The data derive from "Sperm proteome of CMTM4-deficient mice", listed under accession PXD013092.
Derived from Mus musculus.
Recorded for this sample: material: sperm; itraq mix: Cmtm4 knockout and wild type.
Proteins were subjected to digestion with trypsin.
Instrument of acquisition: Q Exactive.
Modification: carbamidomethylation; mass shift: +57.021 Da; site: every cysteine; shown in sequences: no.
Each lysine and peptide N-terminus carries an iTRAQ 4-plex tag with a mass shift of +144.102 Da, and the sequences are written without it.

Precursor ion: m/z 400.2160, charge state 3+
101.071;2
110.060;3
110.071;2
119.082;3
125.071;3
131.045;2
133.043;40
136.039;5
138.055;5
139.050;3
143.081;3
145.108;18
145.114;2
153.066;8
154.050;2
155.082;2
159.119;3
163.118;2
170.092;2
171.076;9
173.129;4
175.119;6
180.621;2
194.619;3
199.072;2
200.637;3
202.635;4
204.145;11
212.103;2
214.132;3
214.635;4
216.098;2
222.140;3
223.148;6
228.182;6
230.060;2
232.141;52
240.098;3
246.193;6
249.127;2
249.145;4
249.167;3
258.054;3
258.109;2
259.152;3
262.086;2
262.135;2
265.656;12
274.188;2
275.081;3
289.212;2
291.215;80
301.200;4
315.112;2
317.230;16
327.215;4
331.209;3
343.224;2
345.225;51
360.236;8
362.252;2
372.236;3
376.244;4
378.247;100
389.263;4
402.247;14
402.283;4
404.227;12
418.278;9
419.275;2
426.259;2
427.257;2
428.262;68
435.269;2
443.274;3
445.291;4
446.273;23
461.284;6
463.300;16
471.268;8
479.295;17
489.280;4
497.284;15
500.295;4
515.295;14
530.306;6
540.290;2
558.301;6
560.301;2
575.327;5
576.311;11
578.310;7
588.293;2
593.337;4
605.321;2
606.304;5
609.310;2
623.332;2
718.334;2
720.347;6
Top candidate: SLTCNTSK
Estimated probability: 99%
Error: -0.4 ppm
Bonds covered: 7 of 7
Ion assignments: 133.04 [immonium C(cam)]; 145.11 [cleaved tag]; 180.62 [y(2)-H2O++]; 204.15 [a(1)]; 216.10 [internal-NT]; 232.14 [b(1)]; 262.09 [internal-TC]; 274.19 [y(1)-NH3]; 275.08 [internal-CN]; 291.22 [y(1)]; 317.23 [a(2)]; 327.22 [b(2)-H2O]; 345.23 [b(2)]; 360.24 [y(2)-H2O]; 378.25 [y(2)]; 418.28 [a(3)]; 428.26 [b(3)-H2O]; 446.27 [b(3)]; 461.28 [y(3)-H2O]; 479.30 [y(3)]; 575.33 [y(4)-H2O]; 576.31 [y(4)-NH3]; 578.31 [a(4)]; 588.29 [b(4)-H2O]; 593.34 [y(4)]; 606.30 [b(4)]; 720.35 [b(5)]